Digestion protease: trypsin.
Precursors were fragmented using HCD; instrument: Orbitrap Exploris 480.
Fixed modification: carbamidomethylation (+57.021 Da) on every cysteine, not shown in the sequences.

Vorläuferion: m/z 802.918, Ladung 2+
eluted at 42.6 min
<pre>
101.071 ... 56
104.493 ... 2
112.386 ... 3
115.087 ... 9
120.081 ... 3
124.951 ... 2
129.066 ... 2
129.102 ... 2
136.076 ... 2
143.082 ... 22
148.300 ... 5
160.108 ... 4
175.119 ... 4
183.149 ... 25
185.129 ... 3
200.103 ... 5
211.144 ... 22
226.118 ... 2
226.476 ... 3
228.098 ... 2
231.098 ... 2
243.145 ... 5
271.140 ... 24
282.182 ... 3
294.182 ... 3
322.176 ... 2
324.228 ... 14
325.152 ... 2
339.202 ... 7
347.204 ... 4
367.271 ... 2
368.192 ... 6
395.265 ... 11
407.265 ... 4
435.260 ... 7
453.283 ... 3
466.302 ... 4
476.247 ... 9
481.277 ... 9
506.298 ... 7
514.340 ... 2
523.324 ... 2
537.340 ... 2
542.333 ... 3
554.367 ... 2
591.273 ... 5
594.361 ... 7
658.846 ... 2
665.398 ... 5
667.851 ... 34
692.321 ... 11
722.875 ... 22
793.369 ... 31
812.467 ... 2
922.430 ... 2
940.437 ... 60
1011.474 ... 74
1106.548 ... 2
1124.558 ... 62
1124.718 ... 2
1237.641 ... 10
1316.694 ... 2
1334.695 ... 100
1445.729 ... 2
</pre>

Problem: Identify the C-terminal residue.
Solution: Arginine, written R.

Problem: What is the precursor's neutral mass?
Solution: 1603.821 Da [(m/z − 1.00728) × 2].

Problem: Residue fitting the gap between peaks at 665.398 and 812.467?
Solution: The residue mass of phenylalanine (F) is 147.068, which matches the gap of 147.069.

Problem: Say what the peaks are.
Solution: y1 (175.12), y3 (347.20), y4 (476.25), y5 (591.27), y6 (692.32), y7 (793.37), y8 (940.44), y9 (1011.47), y10 (1124.56), y11 (1237.64), y12 (1334.70), y12²⁺ (667.85), b2 (143.08), b3 (271.14), b4 (368.19), b5 (481.28), b6 (594.36), b7 (665.40), b8 (812.47), y8-H2O (922.43), y10-H2O (1106.55), y12-H2O (1316.69), y12-H2O²⁺ (658.85), y13-NH3 (1445.73), y13-H2O²⁺ (722.88), a2 (115.09), a3 (243.15), a5 (453.28), internal-PI-CO (183.15), internal-LA (185.13), internal-AQ (200.10), internal-PI (211.14), internal-QP (226.12), internal-PIL (324.23), internal-QPI (339.20), internal-PILA (395.27), internal-PILAF (542.33), Imm-Q (101.07), Imm-F (120.08)

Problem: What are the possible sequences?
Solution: AAQPILAFTTDEATR (99%)

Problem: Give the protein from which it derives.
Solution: Pyruvate kinase (pyk, A0ABY3H3K5, Streptomyces albidoflavus), residues 391 to 405.

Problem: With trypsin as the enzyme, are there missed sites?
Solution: Zero missed sites.

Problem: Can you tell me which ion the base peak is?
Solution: The m/z 1334.695 peak is y12, meaning the last 12 residues (PILAFTTDEATR), charge 1+.

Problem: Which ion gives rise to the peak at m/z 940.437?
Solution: m/z 940.437 corresponds to y8, i.e. the last 8 residues (FTTDEATR), charge 1+.